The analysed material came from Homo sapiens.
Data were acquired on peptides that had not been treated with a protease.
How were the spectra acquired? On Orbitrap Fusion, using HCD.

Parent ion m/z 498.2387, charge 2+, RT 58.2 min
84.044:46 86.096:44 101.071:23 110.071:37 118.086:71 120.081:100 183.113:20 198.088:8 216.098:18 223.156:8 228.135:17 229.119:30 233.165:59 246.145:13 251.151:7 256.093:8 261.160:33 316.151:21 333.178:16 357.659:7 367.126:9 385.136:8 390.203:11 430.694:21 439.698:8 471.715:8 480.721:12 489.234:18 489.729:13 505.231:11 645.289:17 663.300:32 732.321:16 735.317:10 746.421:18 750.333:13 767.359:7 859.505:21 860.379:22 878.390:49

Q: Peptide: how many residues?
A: 9 residues in total.

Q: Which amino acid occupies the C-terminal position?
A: V (valine).

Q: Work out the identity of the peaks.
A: 118.086: y1 +V | 246.145: y2 +Q | 333.178: y3 +S | 735.317: y7 | 261.160: b2 +FL | 390.203: b3 +E | 505.231: b4 +D | 663.300: b6 +GT | 750.333: b7 +S | 878.390: b8 +Q | 228.135: y2-H2O | 229.119: y2-NH3 | 316.151: y3-NH3 | 645.289: b6-H2O | 732.321: b7-H2O | 860.379: b8-H2O | 233.165: a2 | 489.234: precursor-H2O²⁺ | 489.729: precursor-NH3²⁺ | 198.088: internal SQ-H2O | 216.098: internal SQ | 84.044: imm(E-H2O) | 86.096: imm(L/I) | 101.071: imm(Q) | 120.081: imm(F)

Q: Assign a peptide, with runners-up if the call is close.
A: FLEDGTSQV
Reliability: almost certain, 99%
Other possibilities: -

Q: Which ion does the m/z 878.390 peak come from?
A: At m/z 878.390 the ion is b8, which denotes the first 8 residues (FLEDGTSQ), charge 1+.

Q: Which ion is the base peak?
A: m/z 120.081 corresponds to imm(F), i.e. the immonium ion of phenylalanine.

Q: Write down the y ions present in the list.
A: y1, y2, y3 and y7.

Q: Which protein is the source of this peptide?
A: MAP7 domain-containing protein 3 (MAP7D3, Q8IWC1), residues 790 to 798.